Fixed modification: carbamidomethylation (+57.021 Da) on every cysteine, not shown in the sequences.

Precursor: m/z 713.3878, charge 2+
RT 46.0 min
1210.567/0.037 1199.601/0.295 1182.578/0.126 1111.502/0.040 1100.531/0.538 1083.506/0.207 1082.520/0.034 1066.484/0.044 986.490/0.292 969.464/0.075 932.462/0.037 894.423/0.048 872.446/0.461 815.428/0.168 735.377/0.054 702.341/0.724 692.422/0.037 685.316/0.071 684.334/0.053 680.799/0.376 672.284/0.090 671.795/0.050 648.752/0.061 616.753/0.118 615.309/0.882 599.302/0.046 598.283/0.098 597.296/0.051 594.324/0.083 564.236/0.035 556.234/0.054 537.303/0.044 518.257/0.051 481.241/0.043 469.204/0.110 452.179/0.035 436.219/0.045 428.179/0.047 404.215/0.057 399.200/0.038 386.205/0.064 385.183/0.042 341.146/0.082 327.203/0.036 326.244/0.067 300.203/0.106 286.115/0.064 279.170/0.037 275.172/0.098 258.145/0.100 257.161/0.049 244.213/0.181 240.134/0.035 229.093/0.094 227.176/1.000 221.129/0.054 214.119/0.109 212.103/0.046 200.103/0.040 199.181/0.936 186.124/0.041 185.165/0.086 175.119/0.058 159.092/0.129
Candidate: LLVNNGLSPNEQK
Confidence: very strong
Molecular formula: C61H104N18O21
Calculated monoisotopic mass: 1424.7623 Da
Precursor error: -0.9 ppm
Explained intensity: 79%
Observed mass: 1424.761 Da
Order taken from the database: Q12-K13
Peak assignments: b(2) = 227.176, a(2) = 199.181, y(5) = 615.309, y(6) = 702.341, y(10) = 1100.531, y(8) = 872.446, y(11) = 1199.601, y(9) = 986.490, y(10)-NH3 = 1083.506, y(7) = 815.428, y(11)-NH3 = 1182.578, int PNEQ = 469.204, int VN = 214.119, y(2)-NH3 = 258.145, y(5)-NH3 = 598.283, y(2) = 275.172, int NN = 229.093, b(6)-NH3 = 594.324, int PNE = 341.146, y(9)-NH3 = 969.464, y(6)-NH3 = 685.316, b(3) = 326.244, int NNG = 286.115, y(3)-H2O = 386.205, y(3) = 404.215, y(6)-H2O = 684.334, y(4) = 518.257, y(5)-H2O = 597.296, y(2)-H2O = 257.161, int SPNE = 428.179, int PN = 212.103, b(5)-NH3 = 537.303, int VNNG = 385.183, int VN-CO = 186.124, int NNGL = 399.200, int LVN = 327.203, y(10)-H2O = 1082.520

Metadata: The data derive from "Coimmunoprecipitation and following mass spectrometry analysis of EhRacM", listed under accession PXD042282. The sample was obtained from Entamoeba histolytica HM-1:IMSS. Experimental condition: strain: HM-1:IMSS; material: trophozoites; genotype: empty vector (pEhEx-HA mock); treatment: DSP crosslinking; medium: BIS medium; extract: anti-HA co-immunoprecipitation eluate. Digested with trypsin. These spectra were measured on Orbitrap Fusion Lumos.